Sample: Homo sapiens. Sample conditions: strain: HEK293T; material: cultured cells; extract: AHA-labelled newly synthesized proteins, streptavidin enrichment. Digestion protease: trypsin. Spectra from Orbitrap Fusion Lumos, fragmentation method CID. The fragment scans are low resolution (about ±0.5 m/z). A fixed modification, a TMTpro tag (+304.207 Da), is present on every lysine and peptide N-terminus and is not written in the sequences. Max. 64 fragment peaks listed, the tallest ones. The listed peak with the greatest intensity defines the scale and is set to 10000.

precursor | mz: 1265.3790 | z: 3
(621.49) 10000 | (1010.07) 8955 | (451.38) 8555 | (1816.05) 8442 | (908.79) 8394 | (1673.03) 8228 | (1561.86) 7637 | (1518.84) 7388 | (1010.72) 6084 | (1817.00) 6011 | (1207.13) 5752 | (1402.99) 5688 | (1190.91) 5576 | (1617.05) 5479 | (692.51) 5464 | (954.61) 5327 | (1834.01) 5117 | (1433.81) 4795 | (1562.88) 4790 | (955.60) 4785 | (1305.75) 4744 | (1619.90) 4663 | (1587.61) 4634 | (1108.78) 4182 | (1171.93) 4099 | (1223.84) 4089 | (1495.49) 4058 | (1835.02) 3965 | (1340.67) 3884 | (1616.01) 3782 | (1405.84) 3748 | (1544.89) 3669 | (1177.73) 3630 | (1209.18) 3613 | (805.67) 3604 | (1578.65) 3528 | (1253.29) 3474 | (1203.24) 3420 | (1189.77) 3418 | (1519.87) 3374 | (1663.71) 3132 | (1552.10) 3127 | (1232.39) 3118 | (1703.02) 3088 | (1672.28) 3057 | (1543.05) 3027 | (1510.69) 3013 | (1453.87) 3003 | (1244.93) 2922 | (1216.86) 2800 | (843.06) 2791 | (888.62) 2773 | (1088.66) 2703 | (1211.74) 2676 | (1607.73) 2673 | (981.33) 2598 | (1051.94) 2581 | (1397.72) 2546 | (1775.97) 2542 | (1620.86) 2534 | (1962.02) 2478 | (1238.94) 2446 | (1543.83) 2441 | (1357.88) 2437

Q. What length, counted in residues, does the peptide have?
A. Its length is 30 residues.

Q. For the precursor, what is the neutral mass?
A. By the relation M = (m/z − 1.00728) × 3, M is 3793.115 Da.

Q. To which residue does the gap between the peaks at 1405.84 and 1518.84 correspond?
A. The peaks are 113.00 apart, matching leucine or isoleucine (L/I) with residue mass 113.08.

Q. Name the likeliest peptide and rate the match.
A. LTAQVASLTSELTTLNATIQQQDQELAGLK
How sure: 90%

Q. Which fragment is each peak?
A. 621.49 -> y3, 1010.07 -> b17^2, 451.38 -> y1, 1561.86 -> y11, 1518.84 -> b12, 692.51 -> y4, 1834.01 -> b15, 1433.81 -> y10, 1562.88 -> y11 isotope, 1305.75 -> y9, 1619.90 -> b13, 1587.61 -> b27^2, 1495.49 -> b25^2, 1835.02 -> b15 isotope, 1616.01 -> b28^2, 1405.84 -> b11, 1177.73 -> y8, 805.67 -> y5, 1189.77 -> b9, 1519.87 -> b12 isotope, 1552.10 -> b26^2, 1703.02 -> b14-H2O, 1672.28 -> b29^2, 1543.05 -> b26-H2O^2, 1453.87 -> y24^2, 1244.93 -> b21^2, 888.62 -> b6 or y13^2, 1088.66 -> b8, 981.33 -> y15^2, 1051.94 -> b18-H2O^2, 1775.97 -> y13, 1620.86 -> b13 isotope, 1357.88 -> b23-H2O^2

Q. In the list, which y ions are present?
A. y1, y3, y4, y5, y8, y9, y10, y11, y13, y15 and y24.